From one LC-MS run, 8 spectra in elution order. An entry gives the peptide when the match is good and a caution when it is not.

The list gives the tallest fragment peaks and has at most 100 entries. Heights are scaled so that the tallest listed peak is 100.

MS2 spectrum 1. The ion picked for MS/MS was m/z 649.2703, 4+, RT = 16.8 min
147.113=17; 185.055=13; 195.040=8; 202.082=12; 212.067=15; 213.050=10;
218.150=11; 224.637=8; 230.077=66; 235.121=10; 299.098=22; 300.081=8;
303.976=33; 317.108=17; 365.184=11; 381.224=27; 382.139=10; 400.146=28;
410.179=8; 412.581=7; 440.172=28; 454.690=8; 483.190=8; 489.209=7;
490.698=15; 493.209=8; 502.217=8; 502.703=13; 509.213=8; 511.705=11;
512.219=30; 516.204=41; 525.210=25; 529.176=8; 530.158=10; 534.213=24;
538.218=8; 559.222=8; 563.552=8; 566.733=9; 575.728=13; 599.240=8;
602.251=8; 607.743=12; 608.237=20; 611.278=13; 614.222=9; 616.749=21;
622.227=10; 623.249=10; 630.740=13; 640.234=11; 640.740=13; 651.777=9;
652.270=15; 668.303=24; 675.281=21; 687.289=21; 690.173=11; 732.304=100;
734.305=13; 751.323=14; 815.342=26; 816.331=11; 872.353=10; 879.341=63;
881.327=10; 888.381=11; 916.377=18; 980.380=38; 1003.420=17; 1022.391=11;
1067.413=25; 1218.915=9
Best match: AGDQHGGGGGGGGGAGAAGGGGGENYDDPHK (confidence 0.99)
Assignments: 147.11 y1, 381.22 y3, 611.28 y5, 888.38 y7, 651.78 y13^2+, 687.29 y14^2+, 751.32 y16^2+, 815.34 y18^2+, 872.35 y20^2+, 509.21 b5, 623.25 b7, 454.69 b12^2+, 483.19 b13^2+, 1022.39 b14, 511.71 b14^2+, 575.73 b16^2+, 675.28 b19^2+, 732.30 b21^2+, 502.70 b14-H2O^2+, 538.22 b15-H2O^2+, 566.73 b16-H2O^2+, 602.25 b17-H2O^2+

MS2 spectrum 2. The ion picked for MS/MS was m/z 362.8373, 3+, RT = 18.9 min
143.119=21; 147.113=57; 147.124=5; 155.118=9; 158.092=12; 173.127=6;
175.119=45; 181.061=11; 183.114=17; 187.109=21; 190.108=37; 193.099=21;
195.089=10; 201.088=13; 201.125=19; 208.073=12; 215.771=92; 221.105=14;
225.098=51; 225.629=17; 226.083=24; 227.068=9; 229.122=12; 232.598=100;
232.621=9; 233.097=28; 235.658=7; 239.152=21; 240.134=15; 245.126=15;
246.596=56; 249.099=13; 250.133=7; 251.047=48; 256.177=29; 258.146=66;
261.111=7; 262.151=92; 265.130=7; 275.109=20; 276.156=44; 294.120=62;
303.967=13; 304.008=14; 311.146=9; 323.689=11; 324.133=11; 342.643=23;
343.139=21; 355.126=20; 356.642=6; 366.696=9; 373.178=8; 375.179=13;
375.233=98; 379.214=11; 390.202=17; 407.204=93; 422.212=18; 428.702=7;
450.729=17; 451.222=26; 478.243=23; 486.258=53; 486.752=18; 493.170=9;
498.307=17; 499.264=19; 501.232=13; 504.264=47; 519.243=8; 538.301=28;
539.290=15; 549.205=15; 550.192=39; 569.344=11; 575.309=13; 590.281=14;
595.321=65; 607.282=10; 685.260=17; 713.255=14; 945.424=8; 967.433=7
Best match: QDE[Dehydrated]HGYISR (confidence 0.75) or QD[Dehydrated]EHGYISR (confidence 0.10)
Assignments for the first candidate: 175.12 y1, 262.15 y2, 375.23 y3, 538.30 y4, 595.32 y5, 366.70 y6^2+, 422.21 y7^2+, 355.13 b3, 246.60 b4^2+, 549.21 b5, 275.11 b5^2+, 356.64 b6^2+, 158.09 y1-NH3, 245.13 y2-NH3, 226.08 b2-H2O, 227.07 b2-NH3

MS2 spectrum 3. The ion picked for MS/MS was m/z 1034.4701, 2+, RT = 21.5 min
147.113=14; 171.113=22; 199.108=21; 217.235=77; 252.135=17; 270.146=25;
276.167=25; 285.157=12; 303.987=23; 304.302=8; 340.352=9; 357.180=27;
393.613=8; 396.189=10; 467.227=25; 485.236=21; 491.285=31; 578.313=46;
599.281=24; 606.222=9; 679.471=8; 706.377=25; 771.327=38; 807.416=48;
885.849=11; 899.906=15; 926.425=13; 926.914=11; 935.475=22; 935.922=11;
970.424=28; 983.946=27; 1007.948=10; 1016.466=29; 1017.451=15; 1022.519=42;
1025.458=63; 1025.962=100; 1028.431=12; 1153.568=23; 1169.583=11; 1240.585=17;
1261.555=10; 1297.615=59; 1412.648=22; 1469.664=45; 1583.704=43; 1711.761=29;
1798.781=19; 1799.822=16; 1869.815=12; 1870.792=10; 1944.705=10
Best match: TPASGANGDGSMSQTQSGSTVK (confidence 0.99)
Assignments: 147.11 y1, 491.29 y5, 578.31 y6, 706.38 y7, 807.42 y8, 935.48 y9, 1022.52 y10, 1153.57 y11, 1240.59 y12, 1297.62 y13, 1412.65 y14, 1469.66 y15, 1583.70 y16, 1711.76 y18, 1798.78 y19, 899.91 y19^2+, 1869.82 y20, 983.95 y21^2+, 199.11 b2, 270.15 b3, 357.18 b4, 485.24 b6, 599.28 b7, 771.33 b9, 926.43 y20-H2O^2+, 926.91 y20-NH3^2+, 252.14 b3-H2O, 396.19 b5-H2O, 467.23 b6-H2O, 1028.43 b12-H2O, 171.11 a2, 1025.46 parent-H2O^2+, 1025.96 parent-NH3^2+

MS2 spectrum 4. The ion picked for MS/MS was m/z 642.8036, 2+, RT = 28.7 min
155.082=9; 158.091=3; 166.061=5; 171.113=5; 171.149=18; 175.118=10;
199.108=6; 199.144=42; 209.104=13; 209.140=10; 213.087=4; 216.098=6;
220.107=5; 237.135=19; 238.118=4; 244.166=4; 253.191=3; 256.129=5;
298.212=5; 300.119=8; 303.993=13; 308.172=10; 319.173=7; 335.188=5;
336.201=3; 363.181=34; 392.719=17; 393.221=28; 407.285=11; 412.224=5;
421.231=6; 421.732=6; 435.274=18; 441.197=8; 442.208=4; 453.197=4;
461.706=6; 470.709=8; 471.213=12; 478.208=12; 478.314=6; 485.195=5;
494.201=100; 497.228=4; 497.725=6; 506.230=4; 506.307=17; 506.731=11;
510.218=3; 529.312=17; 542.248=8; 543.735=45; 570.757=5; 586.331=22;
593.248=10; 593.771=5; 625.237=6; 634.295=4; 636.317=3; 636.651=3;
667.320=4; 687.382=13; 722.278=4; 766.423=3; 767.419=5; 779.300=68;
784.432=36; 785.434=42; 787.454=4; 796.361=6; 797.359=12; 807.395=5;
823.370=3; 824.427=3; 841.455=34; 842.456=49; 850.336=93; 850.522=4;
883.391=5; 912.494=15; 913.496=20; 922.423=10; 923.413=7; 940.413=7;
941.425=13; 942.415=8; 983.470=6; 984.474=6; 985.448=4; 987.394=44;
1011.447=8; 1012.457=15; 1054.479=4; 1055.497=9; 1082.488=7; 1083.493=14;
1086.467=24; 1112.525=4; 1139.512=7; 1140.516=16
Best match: VVVHAGEDDMGR (confidence 0.99)
Assignments: 175.12 y1, 363.18 y3, 478.21 y4, 722.28 y6, 779.30 y7, 850.34 y8, 987.39 y9, 494.20 y9^2+, 1086.47 y10, 543.74 y10^2+, 199.14 b2, 298.21 b3, 435.27 b4, 506.31 b5, 807.40 b8, 922.42 b9, 158.09 y1-NH3, 485.20 y9-H2O^2+, 171.15 a2, 478.31 a5, 634.30 parent-NH3^2+, 209.10 int. HA, 209.14 int. VH-CO, 237.14 int. VH, 308.17 int. VHA, 336.20 int. VVH

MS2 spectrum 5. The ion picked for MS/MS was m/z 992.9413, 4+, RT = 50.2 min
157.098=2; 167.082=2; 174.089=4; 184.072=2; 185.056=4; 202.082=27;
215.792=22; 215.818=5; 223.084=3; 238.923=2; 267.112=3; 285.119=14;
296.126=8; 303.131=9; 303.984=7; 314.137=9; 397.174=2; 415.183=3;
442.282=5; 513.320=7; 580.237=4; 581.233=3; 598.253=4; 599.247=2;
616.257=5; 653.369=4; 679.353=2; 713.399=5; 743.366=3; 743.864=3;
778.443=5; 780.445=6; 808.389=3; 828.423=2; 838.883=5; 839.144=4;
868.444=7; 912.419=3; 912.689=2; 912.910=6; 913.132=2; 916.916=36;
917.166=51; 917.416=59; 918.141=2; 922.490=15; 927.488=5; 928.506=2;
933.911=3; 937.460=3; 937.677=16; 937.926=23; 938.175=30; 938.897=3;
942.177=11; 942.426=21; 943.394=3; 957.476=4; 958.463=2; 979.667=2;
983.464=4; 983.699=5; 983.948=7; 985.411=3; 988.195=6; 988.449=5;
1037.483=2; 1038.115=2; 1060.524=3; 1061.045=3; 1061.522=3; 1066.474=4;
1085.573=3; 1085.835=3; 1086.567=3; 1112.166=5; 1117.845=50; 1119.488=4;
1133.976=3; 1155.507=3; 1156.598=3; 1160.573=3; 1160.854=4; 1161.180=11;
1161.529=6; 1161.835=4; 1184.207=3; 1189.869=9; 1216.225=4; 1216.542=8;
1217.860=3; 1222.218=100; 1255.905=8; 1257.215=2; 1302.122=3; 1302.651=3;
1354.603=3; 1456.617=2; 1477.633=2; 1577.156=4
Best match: NSTPSEPGSGRGPPQEEEEEEEEEEAAKEDAEAPGLR picked at isotope +2 (confidence 0.90)
Assignments: 442.28 y4, 513.32 y5, 713.40 y7, 828.42 y8, 957.48 y9, 1085.57 y10, 1156.60 y11, 743.37 y14^2+, 1037.48 y28^3+, 1066.47 y29^3+, 1117.85 y31^3+, 1160.85 y32^3+, 1189.87 y33^3+, 1222.22 y34^3+, 916.92 y34^4+, 1255.91 y35^3+, 942.18 y35^4+, 202.08 b2, 303.13 b3, 616.26 b6, 184.07 b2-H2O, 185.06 b2-NH3, 285.12 b3-H2O, 598.25 b6-H2O, 599.25 b6-NH3, 174.09 a2, 988.20 parent-NH3^4+, 296.13 int. PSE-H2O, 314.14 int. PSE, 415.18 int. TPSE, 743.86 y14^2+ isotope, 917.17 y34^4+ isotope, 917.42 y34^4+ 2nd isotope, 942.43 y35^4+ isotope, 988.45 parent-NH3^4+ isotope, 1161.18 y32^3+ isotope

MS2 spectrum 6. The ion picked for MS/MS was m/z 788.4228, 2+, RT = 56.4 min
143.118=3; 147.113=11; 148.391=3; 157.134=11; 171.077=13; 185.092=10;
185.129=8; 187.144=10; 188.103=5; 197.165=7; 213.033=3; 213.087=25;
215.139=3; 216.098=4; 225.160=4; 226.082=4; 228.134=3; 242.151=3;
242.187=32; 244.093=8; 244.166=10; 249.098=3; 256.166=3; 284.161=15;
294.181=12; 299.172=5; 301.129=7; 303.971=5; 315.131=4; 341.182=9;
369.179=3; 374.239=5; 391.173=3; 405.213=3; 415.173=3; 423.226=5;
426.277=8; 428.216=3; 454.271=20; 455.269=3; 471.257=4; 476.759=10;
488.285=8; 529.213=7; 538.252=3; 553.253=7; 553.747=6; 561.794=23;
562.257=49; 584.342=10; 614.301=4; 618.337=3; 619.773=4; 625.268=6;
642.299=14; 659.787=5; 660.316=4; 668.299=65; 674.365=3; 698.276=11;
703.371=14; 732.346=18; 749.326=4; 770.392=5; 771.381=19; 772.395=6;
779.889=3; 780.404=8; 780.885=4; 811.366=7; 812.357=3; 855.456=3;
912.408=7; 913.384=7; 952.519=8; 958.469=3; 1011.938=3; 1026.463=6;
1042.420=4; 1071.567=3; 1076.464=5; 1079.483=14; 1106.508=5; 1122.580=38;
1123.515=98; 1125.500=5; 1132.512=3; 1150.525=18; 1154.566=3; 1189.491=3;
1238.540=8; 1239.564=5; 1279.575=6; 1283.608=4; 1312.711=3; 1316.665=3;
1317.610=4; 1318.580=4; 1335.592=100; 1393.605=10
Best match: GIP[Oxidation]GLP[Oxidation]GPP[Oxidation]GTPGPSVK (confidence 0.70)
Assignments: 147.11 y1, 584.34 y6, 855.46 y9, 952.52 y10, 476.76 y10^2+, 1122.58 y12, 561.79 y12^2+, 618.34 y13^2+, 703.37 y15^2+, 284.16 b3, 341.18 b4, 454.27 b5, 143.12 a2, 256.17 a3

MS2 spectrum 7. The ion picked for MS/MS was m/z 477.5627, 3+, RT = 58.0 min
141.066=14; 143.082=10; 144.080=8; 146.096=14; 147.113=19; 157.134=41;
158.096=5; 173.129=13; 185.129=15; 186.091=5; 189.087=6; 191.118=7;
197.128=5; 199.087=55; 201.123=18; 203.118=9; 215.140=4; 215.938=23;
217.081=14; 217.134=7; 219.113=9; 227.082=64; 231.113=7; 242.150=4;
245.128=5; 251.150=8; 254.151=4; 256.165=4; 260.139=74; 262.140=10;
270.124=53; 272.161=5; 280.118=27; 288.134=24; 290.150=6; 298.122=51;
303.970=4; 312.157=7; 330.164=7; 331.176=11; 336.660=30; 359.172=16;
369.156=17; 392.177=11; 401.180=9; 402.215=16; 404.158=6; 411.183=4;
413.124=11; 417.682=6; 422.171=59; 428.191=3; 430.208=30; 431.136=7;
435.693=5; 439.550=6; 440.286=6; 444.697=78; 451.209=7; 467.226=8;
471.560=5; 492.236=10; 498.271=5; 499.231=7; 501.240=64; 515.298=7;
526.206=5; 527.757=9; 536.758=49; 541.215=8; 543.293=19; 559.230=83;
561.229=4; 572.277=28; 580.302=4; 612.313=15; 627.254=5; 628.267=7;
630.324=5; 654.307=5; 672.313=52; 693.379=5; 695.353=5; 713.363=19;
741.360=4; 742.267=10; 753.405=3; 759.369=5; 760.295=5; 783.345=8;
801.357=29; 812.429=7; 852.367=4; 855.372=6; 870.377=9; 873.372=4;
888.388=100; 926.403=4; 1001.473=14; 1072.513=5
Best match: GT[Dehydrated]FAALSELHC[Carbamidomethyl]DK (confidence 0.85)
Assignments: 147.11 y1, 262.14 y2, 422.17 y3, 559.23 y4, 280.12 y4^2+, 672.31 y5, 336.66 y5^2+, 801.36 y6, 401.18 y6^2+, 888.39 y7, 444.70 y7^2+, 1001.47 y8, 501.24 y8^2+, 1072.51 y9, 536.76 y9^2+, 572.28 y10^2+, 141.07 b2, 288.13 b3, 359.17 b4, 430.21 b5, 543.29 b6, 630.32 b7, 759.37 b8, 404.16 y3-H2O, 541.22 y4-H2O, 654.31 y5-H2O, 783.35 y6-H2O, 392.18 y6-H2O^2+, 870.38 y7-H2O, 435.69 y7-H2O^2+, 492.24 y8-H2O^2+, 527.76 y9-H2O^2+, 270.12 b3-H2O, 612.31 b7-H2O, 741.36 b8-H2O, 260.14 a3, 331.18 a4, 402.22 a5, 515.30 a6, 471.56 parent-H2O^3+, 143.08 int. AA, 157.13 int. AL-CO, 173.13 int. LS-CO, 185.13 int. AL, 189.09 int. SE-CO, 191.12 int. FA-CO, 201.12 int. LS, 203.12 int. T[Dehydrated]F-CO, 217.08 int. SE, 219.11 int. FA, 231.11 int. T[Dehydrated]F, 251.15 int. LH, 254.15 int. ALS-H2O, 256.17 int. AAL, 272.16 int. ALS, 290.15 int. FAA, 312.16 int. LSE-H2O, 330.16 int. LSE, 411.18 int. LHC[Carbamidomethyl], 413.12 int. HC[Carbamidomethyl]D, 467.23 int. SELH, 526.21 int. LHC[Carbamidomethyl]D

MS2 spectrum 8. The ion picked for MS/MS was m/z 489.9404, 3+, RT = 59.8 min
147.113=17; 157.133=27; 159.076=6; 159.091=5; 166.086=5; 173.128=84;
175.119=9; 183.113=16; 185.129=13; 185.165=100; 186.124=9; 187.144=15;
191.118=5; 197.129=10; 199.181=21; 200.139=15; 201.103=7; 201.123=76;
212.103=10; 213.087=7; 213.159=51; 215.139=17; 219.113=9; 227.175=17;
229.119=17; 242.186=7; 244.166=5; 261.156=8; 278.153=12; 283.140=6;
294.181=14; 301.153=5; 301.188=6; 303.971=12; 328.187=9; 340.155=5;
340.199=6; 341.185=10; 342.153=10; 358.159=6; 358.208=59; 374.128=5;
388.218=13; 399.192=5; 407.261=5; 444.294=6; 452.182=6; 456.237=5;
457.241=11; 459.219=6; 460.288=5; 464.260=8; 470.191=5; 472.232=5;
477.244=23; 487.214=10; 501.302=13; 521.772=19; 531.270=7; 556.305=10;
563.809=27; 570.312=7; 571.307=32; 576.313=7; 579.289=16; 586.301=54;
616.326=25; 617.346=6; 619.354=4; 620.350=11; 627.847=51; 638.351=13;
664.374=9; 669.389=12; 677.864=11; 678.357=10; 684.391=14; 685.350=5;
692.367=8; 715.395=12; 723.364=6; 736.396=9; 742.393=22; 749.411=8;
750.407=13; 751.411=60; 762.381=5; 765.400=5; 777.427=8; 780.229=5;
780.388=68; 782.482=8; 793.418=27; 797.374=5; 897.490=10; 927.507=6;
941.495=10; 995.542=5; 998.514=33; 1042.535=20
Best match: LDIKGPEVDISGPK (confidence 0.75)
Assignments: 147.11 y1, 244.17 y2, 301.19 y3, 388.22 y4, 501.30 y5, 616.33 y6, 715.40 y7, 941.50 y9, 998.51 y10, 563.81 y11^2+, 620.35 y12^2+, 677.86 y13^2+, 229.12 b2, 201.12 a2, 328.19 int. VDI

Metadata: Source species: Bos taurus. Experimental condition: material: testes parenchyma. Proteins were subjected to digestion with trypsin. Fragment spectra were generated by HCD and measured on Q Exactive.